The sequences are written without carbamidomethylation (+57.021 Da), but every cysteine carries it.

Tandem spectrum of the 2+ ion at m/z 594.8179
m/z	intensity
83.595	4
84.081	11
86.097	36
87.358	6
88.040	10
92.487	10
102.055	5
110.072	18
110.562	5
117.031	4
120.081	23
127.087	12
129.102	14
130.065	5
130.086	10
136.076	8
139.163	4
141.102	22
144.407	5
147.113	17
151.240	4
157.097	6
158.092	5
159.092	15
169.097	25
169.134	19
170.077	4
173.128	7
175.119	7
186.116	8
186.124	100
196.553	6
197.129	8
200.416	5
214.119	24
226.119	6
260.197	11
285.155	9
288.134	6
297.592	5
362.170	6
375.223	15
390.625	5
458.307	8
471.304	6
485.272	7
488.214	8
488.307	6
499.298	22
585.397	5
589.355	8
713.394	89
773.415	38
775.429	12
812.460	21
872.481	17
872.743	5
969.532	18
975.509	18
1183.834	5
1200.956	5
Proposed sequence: NVAEWTIDLK
Match probability: 0.99
Modified residues: none; Elemental formula: C54H85N13O17; Precursor error: +2.2 ppm; Share of listed intensity explained: 40%; Bond coverage: 8 of 9; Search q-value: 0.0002; Organism: Sparus aurata; Order taken from the database: N1-V2
Explained peaks: imm(K-NH3) at 84.081 | imm(L/I) at 86.097 | imm(D) at 88.040 | imm(E) at 102.055 | y1-H2O at 129.102 | y1-NH3 at 130.086 | y1 at 147.113 | imm(W) at 159.092 | a2 at 186.124 | b2 at 214.119 | y2 at 260.197 | b3 at 285.155 | y3 at 375.223 | AEWT internal at 488.214 | y4 at 488.307 | y5 at 589.355 | y6 at 775.429 | y8 at 975.509

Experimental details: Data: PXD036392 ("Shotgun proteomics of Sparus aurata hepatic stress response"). Biological source: Sparus aurata. Recorded for this sample: material: liver; trial: overcrowding; time: 54 days. Proteins were proteolysed with trypsin. Instrument: Q Exactive.